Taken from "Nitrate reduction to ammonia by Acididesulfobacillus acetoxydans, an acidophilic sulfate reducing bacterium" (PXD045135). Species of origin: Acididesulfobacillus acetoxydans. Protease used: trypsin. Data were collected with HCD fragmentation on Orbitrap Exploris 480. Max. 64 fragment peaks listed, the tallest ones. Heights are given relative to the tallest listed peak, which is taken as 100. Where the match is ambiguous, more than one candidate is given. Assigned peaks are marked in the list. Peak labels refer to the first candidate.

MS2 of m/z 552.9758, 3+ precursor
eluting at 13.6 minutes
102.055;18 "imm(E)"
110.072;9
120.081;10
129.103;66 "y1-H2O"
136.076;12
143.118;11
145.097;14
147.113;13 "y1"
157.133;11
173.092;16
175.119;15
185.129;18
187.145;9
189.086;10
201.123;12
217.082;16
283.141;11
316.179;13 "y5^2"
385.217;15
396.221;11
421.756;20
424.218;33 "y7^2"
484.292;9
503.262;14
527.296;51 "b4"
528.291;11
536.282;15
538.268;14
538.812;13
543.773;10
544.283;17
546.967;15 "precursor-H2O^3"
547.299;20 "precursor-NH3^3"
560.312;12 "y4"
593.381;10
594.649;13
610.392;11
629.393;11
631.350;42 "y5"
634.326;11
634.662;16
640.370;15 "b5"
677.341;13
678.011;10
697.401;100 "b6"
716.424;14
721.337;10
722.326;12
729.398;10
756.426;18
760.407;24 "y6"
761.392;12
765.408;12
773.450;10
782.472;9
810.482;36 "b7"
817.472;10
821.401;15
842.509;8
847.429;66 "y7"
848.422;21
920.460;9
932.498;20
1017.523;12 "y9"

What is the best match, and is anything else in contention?
RLQELGLSEAERQK
Estimated confidence: 99%

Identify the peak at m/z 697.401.
The ion at m/z 697.401 is b6, corresponding to the first 6 residues (RLQELG), charge 1+.

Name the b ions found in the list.
b4, b5, b6 and b7.

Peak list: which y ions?
y1, y4, y5, y6, y7 and y9.

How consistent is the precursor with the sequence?
Calc. m/z 552.9724, error +6.1 ppm.